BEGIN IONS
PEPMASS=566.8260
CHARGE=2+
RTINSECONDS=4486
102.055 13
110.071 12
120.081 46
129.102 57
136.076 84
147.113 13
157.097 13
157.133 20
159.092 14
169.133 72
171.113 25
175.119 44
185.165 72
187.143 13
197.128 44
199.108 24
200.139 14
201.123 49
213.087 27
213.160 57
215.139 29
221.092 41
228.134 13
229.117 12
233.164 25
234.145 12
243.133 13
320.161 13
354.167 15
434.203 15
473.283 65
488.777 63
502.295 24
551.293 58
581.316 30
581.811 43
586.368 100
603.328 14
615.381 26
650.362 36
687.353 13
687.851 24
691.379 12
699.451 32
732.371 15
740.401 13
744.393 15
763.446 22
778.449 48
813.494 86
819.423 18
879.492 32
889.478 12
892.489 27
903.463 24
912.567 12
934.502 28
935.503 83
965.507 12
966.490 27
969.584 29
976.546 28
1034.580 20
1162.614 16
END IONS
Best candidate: YGVNILGIQR
Estimated probability: 99%
Could also be: none in contention
Molecular formula: C51H85N15O14 | Explained intensity: 26% | Backbone bonds with an ion: 7 of 9 | Observed mass: 1131.637 Da | Order not fixed by the main ion series: G7-Q9
Ion assignments: {"175.119": "y1+", "473.283": "y4+", "586.368": "y5+", "699.451": "y6+", "813.494": "y7+", "912.567": "y8+", "969.584": "y9+", "221.092": "b2+", "320.161": "b3+", "434.203": "b4+", "136.076": "immonium Y"}
Probable second peptide in the scan: GVPTYLVLDR/2 at m/z 566.82, with b2+ 157.097, y4+ 502.295, y5+ 615.381, y6+ 778.449, y7+ 879.492, y8+ 976.546

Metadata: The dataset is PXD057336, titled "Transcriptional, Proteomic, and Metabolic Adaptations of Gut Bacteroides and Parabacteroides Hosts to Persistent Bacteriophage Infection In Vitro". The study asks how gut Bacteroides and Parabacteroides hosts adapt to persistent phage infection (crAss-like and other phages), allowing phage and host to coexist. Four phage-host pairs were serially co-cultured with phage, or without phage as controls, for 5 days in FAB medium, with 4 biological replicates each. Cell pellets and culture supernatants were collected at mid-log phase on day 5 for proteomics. Digested with trypsin. Recorded with HCD fragmentation (instrument: Orbitrap Exploris 480).